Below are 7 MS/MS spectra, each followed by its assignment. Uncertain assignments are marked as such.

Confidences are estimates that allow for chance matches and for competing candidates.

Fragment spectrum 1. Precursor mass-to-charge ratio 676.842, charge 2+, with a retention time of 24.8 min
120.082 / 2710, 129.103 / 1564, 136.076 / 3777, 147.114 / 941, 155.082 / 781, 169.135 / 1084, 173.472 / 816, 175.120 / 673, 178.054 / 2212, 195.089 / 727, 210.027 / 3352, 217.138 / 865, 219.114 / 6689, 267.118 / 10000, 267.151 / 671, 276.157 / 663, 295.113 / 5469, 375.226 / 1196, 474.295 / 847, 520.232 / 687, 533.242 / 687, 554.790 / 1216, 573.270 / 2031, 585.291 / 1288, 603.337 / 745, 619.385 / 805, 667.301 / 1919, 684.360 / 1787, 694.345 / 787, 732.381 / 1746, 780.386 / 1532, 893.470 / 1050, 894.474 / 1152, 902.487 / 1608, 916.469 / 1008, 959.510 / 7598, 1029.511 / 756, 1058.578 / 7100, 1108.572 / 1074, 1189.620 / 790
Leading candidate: YMVGGIEEVVEK
ID confidence: 99%
Lower-ranked matches: -
Elemental formula: C60H97N13O20S; Termini: one end was not made by the enzyme
Explained peaks: 129.103 y1-H2O | 136.076 imm. Y | 147.114 y1 | 267.118 a2 | 276.157 y2 | 295.113 b2 | 375.226 y3 | 474.295 y4 | 603.337 y5 | 732.381 y6 | 902.487 y8 | 959.510 y9 | 1058.578 y10 | 1189.620 y11

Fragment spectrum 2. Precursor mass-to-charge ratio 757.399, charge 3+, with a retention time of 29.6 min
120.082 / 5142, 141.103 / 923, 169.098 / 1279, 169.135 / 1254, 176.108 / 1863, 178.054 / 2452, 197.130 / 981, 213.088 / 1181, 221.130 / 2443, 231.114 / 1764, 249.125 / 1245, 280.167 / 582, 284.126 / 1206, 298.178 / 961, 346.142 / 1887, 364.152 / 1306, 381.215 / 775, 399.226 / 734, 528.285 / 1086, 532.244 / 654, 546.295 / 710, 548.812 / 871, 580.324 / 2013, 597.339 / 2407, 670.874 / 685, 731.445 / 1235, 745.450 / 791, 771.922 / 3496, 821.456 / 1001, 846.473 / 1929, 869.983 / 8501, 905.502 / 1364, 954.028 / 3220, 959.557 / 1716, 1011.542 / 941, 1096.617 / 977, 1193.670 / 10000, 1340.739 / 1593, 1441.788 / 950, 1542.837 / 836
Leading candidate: FTDPAPVTTFPHLDATIALSR
ID confidence: 99%
Lower-ranked matches: -
Elemental formula: C104H160N26O31; Termini: one end was not made by the enzyme
Explained peaks: 120.082 imm. F | 141.103 internal PA-CO | 169.098 internal PA | 169.135 internal PV-CO | 197.130 internal PV | 213.088 internal DP | 221.130 a2 | 231.114 b2-H2O | 249.125 b2 | 280.167 internal PVT-H2O | 284.126 internal DPA | 298.178 internal PVT | 346.142 b3-H2O | 364.152 b3 | 399.226 internal PVTT | 532.244 b5 | 546.295 internal PVTTF | 548.812 y10++ | 597.339 y11++ | 670.874 y12++ | 731.445 y7 | 771.922 y14++ | 821.456 y15++ | 846.473 y8 | 869.983 y16++ | 905.502 y17++ | 954.028 y18++ | 959.557 y9 | 1011.542 y19++ | 1096.617 y10 | 1193.670 y11 | 1340.739 y12 | 1441.788 y13 | 1542.837 y14

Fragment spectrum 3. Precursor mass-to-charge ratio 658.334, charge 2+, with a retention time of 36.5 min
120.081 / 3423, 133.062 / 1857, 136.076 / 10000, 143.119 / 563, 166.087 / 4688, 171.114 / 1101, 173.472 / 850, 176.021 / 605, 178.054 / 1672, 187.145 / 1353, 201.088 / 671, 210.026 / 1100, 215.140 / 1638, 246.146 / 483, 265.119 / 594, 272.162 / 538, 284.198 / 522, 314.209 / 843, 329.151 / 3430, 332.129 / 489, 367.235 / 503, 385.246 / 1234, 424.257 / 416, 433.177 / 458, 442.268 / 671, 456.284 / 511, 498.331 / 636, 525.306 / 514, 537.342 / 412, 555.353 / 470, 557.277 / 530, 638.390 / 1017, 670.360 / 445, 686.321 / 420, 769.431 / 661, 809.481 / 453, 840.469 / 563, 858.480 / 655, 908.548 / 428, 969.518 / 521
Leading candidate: VALTGLTMAEYF
ID confidence: 99%
Lower-ranked matches: -
Elemental formula: C61H94N12O18S; Termini: one end was not made by the enzyme
Explained peaks: 120.081 imm. F | 136.076 imm. Y | 143.119 a2 | 166.087 y1 | 171.114 b2 | 187.145 internal LT-CO | 201.088 internal AE | 215.140 internal LT | 272.162 internal LTG | 284.198 b3 | 329.151 y2 | 332.129 internal MAE | 367.235 b4-H2O | 385.246 b4 | 424.257 b5-H2O | 433.177 internal TMAE | 442.268 b5 | 537.342 b6-H2O | 555.353 b6 | 638.390 b7-H2O | 769.431 b8-H2O | 840.469 b9-H2O | 858.480 b9 | 969.518 b10-H2O

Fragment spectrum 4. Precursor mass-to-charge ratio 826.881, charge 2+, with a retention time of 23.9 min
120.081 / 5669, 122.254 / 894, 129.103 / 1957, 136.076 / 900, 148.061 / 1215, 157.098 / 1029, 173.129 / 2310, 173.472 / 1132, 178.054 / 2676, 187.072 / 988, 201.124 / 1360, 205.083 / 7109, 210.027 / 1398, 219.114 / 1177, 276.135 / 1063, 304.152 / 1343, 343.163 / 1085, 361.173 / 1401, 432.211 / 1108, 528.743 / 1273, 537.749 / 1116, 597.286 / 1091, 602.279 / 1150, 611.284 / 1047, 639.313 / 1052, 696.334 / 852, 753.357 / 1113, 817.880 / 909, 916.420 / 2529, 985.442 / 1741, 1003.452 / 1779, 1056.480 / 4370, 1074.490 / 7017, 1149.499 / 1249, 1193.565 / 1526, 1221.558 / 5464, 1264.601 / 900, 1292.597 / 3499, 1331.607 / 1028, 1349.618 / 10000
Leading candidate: SIATEHGGYSAFAGVGE
ID confidence: 99%
Lower-ranked matches: -
Elemental formula: C72H105N19O26; Termini: one end was not made by the enzyme
Explained peaks: 120.081 imm. F | 129.103 internal GV-CO | 136.076 imm. Y | 148.061 y1 | 157.098 internal GV | 173.129 a2 | 187.072 y2-H2O | 201.124 b2 | 205.083 y2 | 219.114 internal AF | 276.135 internal FAG | 304.152 y3 | 343.163 y4-H2O | 361.173 y4 | 432.211 y5 | 528.743 b11-H2O++ | 537.749 b11++ | 602.279 b12-H2O++ | 611.284 b12++ | 639.313 b6 | 696.334 b7 | 753.357 b8 | 817.880 prec-H2O++ | 916.420 b9 | 985.442 b10-H2O | 1003.452 b10 | 1056.480 b11-H2O | 1074.490 b11 | 1193.565 a12 | 1221.558 b12 | 1264.601 a13 | 1292.597 b13 | 1331.607 b14-H2O | 1349.618 b14

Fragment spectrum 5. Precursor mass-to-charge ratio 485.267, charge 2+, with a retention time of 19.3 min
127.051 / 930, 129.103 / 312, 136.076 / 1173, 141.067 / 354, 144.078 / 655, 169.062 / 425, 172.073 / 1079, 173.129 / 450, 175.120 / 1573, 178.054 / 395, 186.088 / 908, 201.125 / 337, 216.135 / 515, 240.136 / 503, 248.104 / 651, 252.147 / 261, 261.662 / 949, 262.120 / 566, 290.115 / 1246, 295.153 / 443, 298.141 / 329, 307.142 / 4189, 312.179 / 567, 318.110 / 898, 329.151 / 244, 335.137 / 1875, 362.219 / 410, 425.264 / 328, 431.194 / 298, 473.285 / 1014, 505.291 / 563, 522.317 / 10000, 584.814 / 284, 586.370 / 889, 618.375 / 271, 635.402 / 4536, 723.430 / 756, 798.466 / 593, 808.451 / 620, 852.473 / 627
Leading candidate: [+57.0215]-NYLPIHR
ID confidence: 80%
Lower-ranked matches: -
Explained peaks: 136.076 imm. Y | 144.078 a1 | 172.073 b1 | 175.120 y1 | 261.662 y4++ | 295.153 y2-NH3 | 307.142 a2 | 312.179 y2 | 318.110 b2-NH3 | 335.137 b2 | 425.264 y3 | 431.194 b3-NH3 | 505.291 y4-NH3 | 522.317 y4 | 618.375 y5-NH3 | 635.402 y5 | 798.466 y6

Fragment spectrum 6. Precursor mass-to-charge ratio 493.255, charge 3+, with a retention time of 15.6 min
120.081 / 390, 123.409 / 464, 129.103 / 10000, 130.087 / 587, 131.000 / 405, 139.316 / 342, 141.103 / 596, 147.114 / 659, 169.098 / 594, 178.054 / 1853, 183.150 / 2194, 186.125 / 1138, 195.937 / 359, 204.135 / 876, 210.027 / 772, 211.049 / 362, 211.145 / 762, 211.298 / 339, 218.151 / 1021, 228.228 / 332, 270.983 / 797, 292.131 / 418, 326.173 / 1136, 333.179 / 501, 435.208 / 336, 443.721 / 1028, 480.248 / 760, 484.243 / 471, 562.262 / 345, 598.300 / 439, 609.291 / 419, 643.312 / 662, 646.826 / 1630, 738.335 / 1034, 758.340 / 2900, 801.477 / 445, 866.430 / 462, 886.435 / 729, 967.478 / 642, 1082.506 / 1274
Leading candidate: GKPIDTKEDFEAK
ID confidence: 99%
Lower-ranked matches: -
Elemental formula: C65H104N16O23; Termini: one end was not made by the enzyme
Explained peaks: 120.081 imm. F | 129.103 y1-H2O | 130.087 y1-NH3 | 147.114 y1 | 169.098 b2-NH3 | 186.125 b2 | 218.151 y2 | 326.173 internal PID | 484.243 y8++ | 598.300 y10++ | 609.291 y5 | 646.826 y11++ | 738.335 y6 | 866.430 y7 | 967.478 y8 | 1082.506 y9

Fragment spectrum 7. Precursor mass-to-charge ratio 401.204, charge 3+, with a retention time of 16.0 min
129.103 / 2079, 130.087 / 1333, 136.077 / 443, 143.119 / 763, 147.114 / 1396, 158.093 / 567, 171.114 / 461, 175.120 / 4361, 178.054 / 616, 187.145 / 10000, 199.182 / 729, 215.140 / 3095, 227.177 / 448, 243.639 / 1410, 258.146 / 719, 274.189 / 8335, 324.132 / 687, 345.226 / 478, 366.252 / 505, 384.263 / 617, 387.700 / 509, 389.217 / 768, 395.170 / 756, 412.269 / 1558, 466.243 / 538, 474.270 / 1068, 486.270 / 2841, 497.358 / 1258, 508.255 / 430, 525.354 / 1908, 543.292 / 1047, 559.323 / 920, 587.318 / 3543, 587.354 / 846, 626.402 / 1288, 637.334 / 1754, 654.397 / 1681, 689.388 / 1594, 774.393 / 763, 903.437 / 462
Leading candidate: LGQEHYEVAR
ID confidence: 99%
Lower-ranked matches: -
Elemental formula: C52H80N16O17; Termini: one end was not made by the enzyme
Explained peaks: 136.077 imm. Y | 143.119 a2 | 158.093 y1-NH3 | 171.114 b2 | 175.120 y1 | 345.226 y3 | 387.700 y6++ | 474.270 y4 | 637.334 y5 | 774.393 y6 | 903.437 y7

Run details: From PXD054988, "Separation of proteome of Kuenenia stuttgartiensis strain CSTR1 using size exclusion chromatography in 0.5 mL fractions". The origin of the sample is Candidatus Kuenenia stuttgartensis. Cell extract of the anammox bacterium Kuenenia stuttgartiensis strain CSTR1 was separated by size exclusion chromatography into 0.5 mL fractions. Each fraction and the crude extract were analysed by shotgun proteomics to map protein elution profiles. Enzyme used for proteolysis: trypsin. Instrument: Orbitrap Fusion, HCD.